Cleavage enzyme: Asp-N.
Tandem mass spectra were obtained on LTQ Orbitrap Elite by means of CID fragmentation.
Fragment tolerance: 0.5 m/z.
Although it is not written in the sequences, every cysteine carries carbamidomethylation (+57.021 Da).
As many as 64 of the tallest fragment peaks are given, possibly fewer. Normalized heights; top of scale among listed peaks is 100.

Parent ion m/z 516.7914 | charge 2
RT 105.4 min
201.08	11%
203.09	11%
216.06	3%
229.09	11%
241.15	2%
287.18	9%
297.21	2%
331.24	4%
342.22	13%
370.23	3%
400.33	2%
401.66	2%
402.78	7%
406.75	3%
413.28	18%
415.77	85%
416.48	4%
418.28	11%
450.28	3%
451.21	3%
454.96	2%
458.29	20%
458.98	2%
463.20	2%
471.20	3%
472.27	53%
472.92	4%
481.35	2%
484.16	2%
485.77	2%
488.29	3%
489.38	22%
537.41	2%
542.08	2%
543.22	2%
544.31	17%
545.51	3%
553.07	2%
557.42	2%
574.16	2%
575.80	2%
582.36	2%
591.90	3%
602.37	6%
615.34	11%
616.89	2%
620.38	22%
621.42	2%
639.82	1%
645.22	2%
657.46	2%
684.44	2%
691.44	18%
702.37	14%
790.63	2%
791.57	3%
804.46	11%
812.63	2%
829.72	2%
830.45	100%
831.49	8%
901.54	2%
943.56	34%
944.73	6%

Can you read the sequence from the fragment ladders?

For precursor m/z 516.7914 and charge 2+: neutral mass 1031.568 Da.

The y series is read from the C-terminus and starts from water plus a proton (19.018):
y2 203.09: +184.07 = a gap, perhaps A + L/I, or P + S
y3 331.24: +128.15 = K/Q
y4 418.28: +87.04 = S
y5 489.38: +71.10 = A
y6 620.38: +131.00 = M
y7 691.44: +71.06 = A
y8 804.46: +113.02 = L/I
Whole peptide (MH+) minus the last y ion: 228.12 = a gap, perhaps D + L/I, or E + V, or M + P, or N + N

b series, read from the N-terminus, starting from a proton (1.007):
b2 229.09: +228.08 = a gap, perhaps D + L/I, or E + V, or M + P, or N + N
b3 342.22: +113.13 = L/I
b4 413.28: +71.06 = A
b5 544.31: +131.03 = M
b6 615.34: +71.03 = A
b7 702.37: +87.03 = S
b8 830.45: +128.08 = K/Q
b9 943.56: +113.11 = L/I
From the final b ion to the full peptide (MH+, water subtracted): 71.00 = A

These singly charged ions give only part of the sequence: (228.08 Da)LAMAS(K/Q)LA. L = Leu or Ile.

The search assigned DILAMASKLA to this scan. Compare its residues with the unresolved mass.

228.08 = DI (calculated 228.111)
The whole peptide comes to 1031.569 Da, against 1031.568 measured.

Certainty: near certain
Fragment matches:
mz,ion
201.08,a2
203.09,y2
229.09,b2
331.24,y3
342.22,b3
402.78,y8++
413.28,b4
415.77,b8++
418.28,y4
472.27,b9++ or y5-NH3
489.38,y5
544.31,b5
602.37,y6-H2O
615.34,b6
620.38,y6
621.42,y6 M+1
684.44,b7-H2O
691.44,y7
702.37,b7
804.46,y8
830.45,b8
831.49,b8 M+1
943.56,b9
944.73,b9 M+1